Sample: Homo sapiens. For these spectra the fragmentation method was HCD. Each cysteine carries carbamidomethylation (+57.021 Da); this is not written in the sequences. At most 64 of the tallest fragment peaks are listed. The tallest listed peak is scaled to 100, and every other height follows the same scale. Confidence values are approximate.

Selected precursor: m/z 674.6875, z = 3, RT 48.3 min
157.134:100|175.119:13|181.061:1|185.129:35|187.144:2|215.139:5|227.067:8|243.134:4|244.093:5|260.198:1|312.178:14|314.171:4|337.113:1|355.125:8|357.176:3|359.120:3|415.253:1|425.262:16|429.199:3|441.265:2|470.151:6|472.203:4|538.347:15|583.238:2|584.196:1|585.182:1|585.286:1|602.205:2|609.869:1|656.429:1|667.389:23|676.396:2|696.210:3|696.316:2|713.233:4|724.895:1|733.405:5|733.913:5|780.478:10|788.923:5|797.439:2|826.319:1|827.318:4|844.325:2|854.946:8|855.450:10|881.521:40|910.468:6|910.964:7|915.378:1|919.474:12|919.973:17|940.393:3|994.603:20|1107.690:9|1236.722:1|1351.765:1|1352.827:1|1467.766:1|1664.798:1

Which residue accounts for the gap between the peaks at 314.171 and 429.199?
The difference is 115.028, which corresponds to aspartate (D), residue mass 115.027.

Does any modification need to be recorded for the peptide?
No reportable modification.

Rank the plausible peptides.
* AIEDQDNELITLEIIHR (high, 99%)

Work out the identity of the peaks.
157.134: a2 | 175.119: y1 | 185.129: b2 | 187.144: internal IT-CO | 215.139: internal IT | 243.134: internal IE | 244.093: internal DQ | 312.178: y2 | 314.171: b3 | 357.176: internal NEL | 359.120: internal DQD | 425.262: y3 | 429.199: b4 | 441.265: y7(2+) | 472.203: internal DNEL | 538.347: y4 | 609.869: y10-H2O(2+) | 667.389: y5 | 724.895: y12-NH3(2+) | 733.405: y12(2+) | 733.913: y12(2+) 13C | 780.478: y6 | 788.923: y13-NH3(2+) | 797.439: y13(2+) | 854.946: y14(2+) | 855.450: y14(2+) 13C | 881.521: y7 | 910.468: y15-H2O(2+) | 910.964: y15-NH3(2+) | 915.378: b8 | 919.474: y15(2+) | 919.973: y15(2+) 13C | 994.603: y8 | 1107.690: y9 | 1236.722: y10

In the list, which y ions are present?
y1, y2, y3, y4, y5, y6, y7, y8, y9, y10, y12, y13, y14 and y15.